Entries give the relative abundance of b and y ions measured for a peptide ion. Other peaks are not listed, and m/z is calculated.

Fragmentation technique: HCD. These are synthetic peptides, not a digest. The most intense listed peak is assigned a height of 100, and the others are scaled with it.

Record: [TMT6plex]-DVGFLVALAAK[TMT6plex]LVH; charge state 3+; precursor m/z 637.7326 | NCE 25
156.077 -> I=72 [y1]
255.145 -> I=20 [y2]
345.197 -> I=2 [b1]
363.247 -> I=2 [y4(2+)]
368.229 -> I=14 [y3]
398.766 -> I=6 [y5(2+)]
434.284 -> I=6 [y6(2+)]
490.826 -> I=9 [y7(2+)]
526.345 -> I=8 [y8(2+)]
648.355 -> I=7 [b4]
725.487 -> I=9 [y4]
761.440 -> I=14 [b5]
772.484 -> I=33 [b11(2+)]
796.524 -> I=14 [y5]
829.026 -> I=48 [b12(2+)]
860.508 -> I=10 [b6]
867.561 -> I=13 [y6]
878.560 -> I=100 [b13(2+)]
931.545 -> I=18 [b7]
980.645 -> I=5 [y7]
1044.629 -> I=3 [b8]
1051.682 -> I=4 [y8]

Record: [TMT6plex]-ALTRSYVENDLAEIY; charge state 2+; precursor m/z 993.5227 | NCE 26
182.081 -> I=3 [y1]
295.165 -> I=6 [y2]
301.207 -> I=2 [b1]
414.291 -> I=1 [b2]
575.327 -> I=4 [b8(2+)]
632.348 -> I=2 [b9(2+)]
689.862 -> I=28 [b10(2+)]
746.404 -> I=12 [b11(2+)]
781.922 -> I=22 [b12(2+)]
846.444 -> I=100 [b13(2+)]
902.986 -> I=58 [b14(2+)]
1020.604 -> I=2 [b7]
1149.646 -> I=1 [b8]

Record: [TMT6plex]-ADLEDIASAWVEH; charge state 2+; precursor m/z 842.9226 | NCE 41
156.077 -> I=87 [y1]
285.119 -> I=12 [y2]
301.207 -> I=8 [b1]
384.188 -> I=5 [y3]
416.234 -> I=34 [b2]
529.318 -> I=13 [b3]
570.267 -> I=1 [y4]
658.361 -> I=17 [b4]
773.388 -> I=100 [b5]
886.472 -> I=22 [b6]
957.509 -> I=17 [b7]
1044.541 -> I=14 [b8]
1115.578 -> I=8 [b9]

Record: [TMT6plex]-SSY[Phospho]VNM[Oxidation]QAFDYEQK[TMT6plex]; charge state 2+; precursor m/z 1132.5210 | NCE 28
317.202 -> I=20 [b1]
376.276 -> I=42 [y1]
404.234 -> I=9 [b2]
504.334 -> I=43 [y2]
633.377 -> I=19 [y3]
647.264 -> I=12 [b3]
746.332 -> I=25 [b4]
796.440 -> I=100 [y4]
860.375 -> I=15 [b5]
911.467 -> I=29 [y5]
1007.411 -> I=9 [b6]
1058.536 -> I=33 [y6]
1129.573 -> I=29 [y7]
1135.469 -> I=20 [b7]
1206.506 -> I=14 [b8]
1257.631 -> I=11 [y8]
1353.575 -> I=8 [b9]
1468.602 -> I=33 [b10]
1518.710 -> I=11 [y10]
1617.778 -> I=4 [y11]
1631.665 -> I=4 [b11]
1760.708 -> I=10 [b12]
1888.766 -> I=4 [b13]

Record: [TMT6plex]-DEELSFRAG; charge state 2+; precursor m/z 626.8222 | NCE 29
147.076 -> I=13 [y2]
303.178 -> I=5 [y3]
345.197 -> I=36 [b1]
450.246 -> I=6 [y4]
474.240 -> I=19 [b2]
537.278 -> I=7 [y5]
553.788 -> I=100 [b7(2+)]
589.306 -> I=19 [b8(2+)]
603.282 -> I=42 [b3]
650.362 -> I=33 [y6]
716.366 -> I=29 [b4]
779.405 -> I=15 [y7]
803.398 -> I=37 [b5]
908.447 -> I=27 [y8]
950.467 -> I=11 [b6]

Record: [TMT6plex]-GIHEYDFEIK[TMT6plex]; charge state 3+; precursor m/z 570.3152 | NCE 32
269.171 -> I=34 [b3(2+)]
287.192 -> I=2 [b1]
333.692 -> I=55 [b4(2+)]
376.276 -> I=42 [y1]
400.276 -> I=16 [b2]
415.224 -> I=15 [b5(2+)]
472.737 -> I=100 [b6(2+)]
489.360 -> I=47 [y2]
537.335 -> I=24 [b3]
546.272 -> I=10 [b7(2+)]
610.793 -> I=19 [b8(2+)]
618.402 -> I=31 [y3]
666.377 -> I=15 [b4]
765.471 -> I=24 [y4]
829.441 -> I=3 [b5]
880.498 -> I=22 [y5]
944.468 -> I=10 [b6]
1043.561 -> I=9 [y6]
1172.604 -> I=2 [y7]
1220.578 -> I=2 [b8]

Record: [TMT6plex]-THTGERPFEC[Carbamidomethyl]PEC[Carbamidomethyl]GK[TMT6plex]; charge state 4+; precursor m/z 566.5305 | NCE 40
234.642 -> I=9 [b2(2+)]
285.166 -> I=4 [b3(2+)]
297.168 -> I=5 [y3(2+)]
331.218 -> I=13 [b1]
376.276 -> I=46 [y1]
410.215 -> I=3 [y5(2+)]
428.889 -> I=8 [b9(3+)]
433.297 -> I=100 [y2]
456.248 -> I=9 [b6(2+)]
468.277 -> I=16 [b2]
569.324 -> I=9 [b3]
578.309 -> I=12 [b8(2+)]
593.328 -> I=99 [y3]
642.830 -> I=83 [b9(2+)]
722.370 -> I=20 [y4]
722.846 -> I=38 [b10(2+)]
755.389 -> I=17 [b5]
819.423 -> I=10 [y5]
835.893 -> I=4 [b12(2+)]